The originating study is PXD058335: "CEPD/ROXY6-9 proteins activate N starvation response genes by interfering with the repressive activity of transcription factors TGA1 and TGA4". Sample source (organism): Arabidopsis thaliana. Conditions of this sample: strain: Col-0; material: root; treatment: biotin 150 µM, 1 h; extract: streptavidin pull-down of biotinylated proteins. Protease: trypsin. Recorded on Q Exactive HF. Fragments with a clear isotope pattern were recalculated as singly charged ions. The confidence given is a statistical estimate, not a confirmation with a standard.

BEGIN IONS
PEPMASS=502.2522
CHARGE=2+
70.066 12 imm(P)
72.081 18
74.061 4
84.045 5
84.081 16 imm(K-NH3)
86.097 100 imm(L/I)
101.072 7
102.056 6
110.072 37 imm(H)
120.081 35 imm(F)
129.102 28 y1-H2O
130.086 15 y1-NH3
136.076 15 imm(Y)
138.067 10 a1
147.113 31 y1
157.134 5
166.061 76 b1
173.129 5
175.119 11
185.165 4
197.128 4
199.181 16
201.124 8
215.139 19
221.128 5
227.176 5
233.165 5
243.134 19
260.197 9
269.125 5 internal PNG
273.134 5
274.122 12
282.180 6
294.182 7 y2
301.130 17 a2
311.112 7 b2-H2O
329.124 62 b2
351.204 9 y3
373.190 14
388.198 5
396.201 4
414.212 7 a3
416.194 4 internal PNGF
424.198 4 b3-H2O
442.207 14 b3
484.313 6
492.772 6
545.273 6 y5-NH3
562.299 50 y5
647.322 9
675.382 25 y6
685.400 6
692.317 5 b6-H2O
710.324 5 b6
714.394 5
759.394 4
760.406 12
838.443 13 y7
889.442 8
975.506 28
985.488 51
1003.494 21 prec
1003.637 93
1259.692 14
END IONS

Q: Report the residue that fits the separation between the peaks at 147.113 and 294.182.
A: That is a gap of 147.069, so it matches phenylalanine (F) (residue mass 147.068).

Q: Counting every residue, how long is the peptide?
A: Residue count: 8.

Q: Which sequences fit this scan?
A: [Formyl]-HYLPNGFK
Posterior probability: 0.90

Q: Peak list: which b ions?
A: b1, b2, b3 and b6.